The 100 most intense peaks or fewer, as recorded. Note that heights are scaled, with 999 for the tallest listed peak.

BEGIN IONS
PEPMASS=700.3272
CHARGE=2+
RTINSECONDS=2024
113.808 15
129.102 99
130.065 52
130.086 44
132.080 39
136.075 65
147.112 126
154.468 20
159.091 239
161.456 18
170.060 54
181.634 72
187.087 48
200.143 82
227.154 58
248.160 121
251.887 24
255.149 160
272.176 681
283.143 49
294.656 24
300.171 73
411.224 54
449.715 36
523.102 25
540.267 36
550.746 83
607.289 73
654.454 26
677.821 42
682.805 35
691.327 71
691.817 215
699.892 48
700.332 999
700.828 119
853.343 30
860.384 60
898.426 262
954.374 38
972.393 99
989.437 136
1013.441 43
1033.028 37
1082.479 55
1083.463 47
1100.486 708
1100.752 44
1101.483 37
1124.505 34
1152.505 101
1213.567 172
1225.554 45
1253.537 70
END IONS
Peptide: WISDSRDEYTK (confidence 0.99)
Chemical formula: C61H90N16O22; Calculated monoisotopic mass: 1398.6416 Da; Error: -1.2 ppm; Explained intensity: 81%; Bonds covered: 8 of 10; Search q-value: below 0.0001; Neutral mass: 1398.640 Da
Peaks accounted for:
y(1)-H2O 129.102
y(1)-NH3 130.086
Y immonium 136.075
y(1) 147.112
W immonium 159.091
y(2) 248.160
a(2) 272.176
b(2) 300.171
y(3) 411.224
y(7)(2+) 449.715
y(4) 540.267
y(9)(2+) 550.746
y(10)(2+) 607.289
precursor-H2O(2+) 691.327
precursor-NH3(2+) 691.817
precursor(2+) 700.332
precursor(2+) M+1 700.828
b(7) 860.384
y(7) 898.426
b(8) 989.437
y(8) 1013.441
y(9)-H2O 1082.479
y(9)-NH3 1083.463
y(9) 1100.486
y(9) M+1 1101.483
a(9) 1124.505
b(9) 1152.505
y(10) 1213.567
a(10) 1225.554
b(10) 1253.537

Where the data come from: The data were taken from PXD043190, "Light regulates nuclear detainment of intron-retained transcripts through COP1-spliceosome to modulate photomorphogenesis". The sample originates from Arabidopsis thaliana. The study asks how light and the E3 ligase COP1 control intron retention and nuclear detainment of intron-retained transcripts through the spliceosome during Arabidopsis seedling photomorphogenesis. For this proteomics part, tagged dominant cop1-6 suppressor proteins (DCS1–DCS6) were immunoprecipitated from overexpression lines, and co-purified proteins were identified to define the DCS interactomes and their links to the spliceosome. Digestion was done with trypsin. Fragmentation by HCD; spectra measured on Orbitrap Fusion.